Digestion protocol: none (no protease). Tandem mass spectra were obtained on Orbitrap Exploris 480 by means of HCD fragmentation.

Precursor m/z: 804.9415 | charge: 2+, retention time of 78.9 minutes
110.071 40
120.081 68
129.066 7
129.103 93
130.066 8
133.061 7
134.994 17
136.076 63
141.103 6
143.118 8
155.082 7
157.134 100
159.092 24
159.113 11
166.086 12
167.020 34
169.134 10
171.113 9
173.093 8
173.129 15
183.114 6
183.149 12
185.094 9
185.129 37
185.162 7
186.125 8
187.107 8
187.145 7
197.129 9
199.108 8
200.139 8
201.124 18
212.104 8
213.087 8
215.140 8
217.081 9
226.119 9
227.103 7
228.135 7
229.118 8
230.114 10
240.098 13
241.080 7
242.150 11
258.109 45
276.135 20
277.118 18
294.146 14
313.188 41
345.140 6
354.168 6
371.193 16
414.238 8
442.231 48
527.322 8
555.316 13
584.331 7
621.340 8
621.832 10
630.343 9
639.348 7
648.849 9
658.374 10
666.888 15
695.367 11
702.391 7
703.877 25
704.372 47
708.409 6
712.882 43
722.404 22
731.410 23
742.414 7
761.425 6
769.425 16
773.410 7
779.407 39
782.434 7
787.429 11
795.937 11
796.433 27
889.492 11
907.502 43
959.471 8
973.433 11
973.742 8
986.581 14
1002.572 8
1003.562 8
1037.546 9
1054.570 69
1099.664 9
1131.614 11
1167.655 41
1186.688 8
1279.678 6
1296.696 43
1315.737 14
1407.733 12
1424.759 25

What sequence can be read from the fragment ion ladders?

The uncharged mass of the precursor at m/z 804.9415 (2+) is 1607.868 Da.

y series, C-terminal end first, starting from the mass of water plus a proton (19.018):
y1 166.086: +147.068 = F
y2 294.146: +128.060 = Q
y ion 779.407: +485.261 = an unresolved gap
y ion 907.502: +128.095 = K
y ion 1054.570: +147.068 = F
y ion 1167.655: +113.085 = L/I
y ion 1296.696: +129.041 = E
y ion 1424.759: +128.063 = Q
Subtracting the last y ion from MH+: 184.12 = a gap consistent with A + L/I

Here is the b series, read from the N-terminus and starting from a proton (1.007):
b2 185.129: +184.122 = a gap consistent with A + L/I
b3 313.188: +128.059 = Q
b4 442.231: +129.043 = E
b5 555.316: +113.085 = L/I
b6 702.391: +147.075 = F
b8 986.581: +284.190 = a gap consistent with K + R
b9 1099.664: +113.083 = L/I
b10 1186.688: +87.024 = S
b11 1315.737: +129.049 = E
Last b ion to MH+ minus water: 275.13 = a gap consistent with F + Q, or K + M(+15.99)

Given the precursor mass, the b ion at 986.581 and the y ion at 779.407 break bonds that are 156.11 apart: R

Sequence with mass gaps: <184.122>QELFKRLSEQF. Read L as L or I.

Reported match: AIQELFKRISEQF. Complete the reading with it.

184.122 = AI (calculated 184.121)
Total: 1607.867 Da calculated, 1607.868 Da from the precursor.

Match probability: 0.99
Assigned peaks: 120.081 immonium F | 157.134 a2+ | 166.086 y1+ | 173.129 IS-CO internal | 183.114 IS-H2O internal | 185.129 b2+ | 201.124 IS internal | 217.081 SE internal | 230.114 QE-CO internal | 240.098 QE-H2O internal | 242.150 IQ internal | 258.109 QE internal | 276.135 y2-H2O+ | 277.118 y2-NH3+ | 294.146 y2+ | 313.188 b3+ | 345.140 SEQ internal | 371.193 IQE internal | 414.238 a4+ | 442.231 b4+ | 527.322 a5+ | 555.316 b5+ | 584.331 y9++ | 648.849 y10++ | 658.374 b11++ | 702.391 b6+ | 703.877 y11-H2O++ | 704.372 y11-NH3++ | 712.882 y11++ | 722.404 b12++ | 769.425 y12++ | 779.407 y6+ | 795.937 precursor-H2O++ | 796.433 precursor-NH3++ | 889.492 y7-H2O+ | 907.502 y7+ | 986.581 b8+ | 1037.546 y8-NH3+ | 1054.570 y8+ | 1099.664 b9+ | 1167.655 y9+ | 1186.688 b10+ | 1279.678 y10-NH3+ | 1296.696 y10+ | 1315.737 b11+ | 1407.733 y11-NH3+ | 1424.759 y11+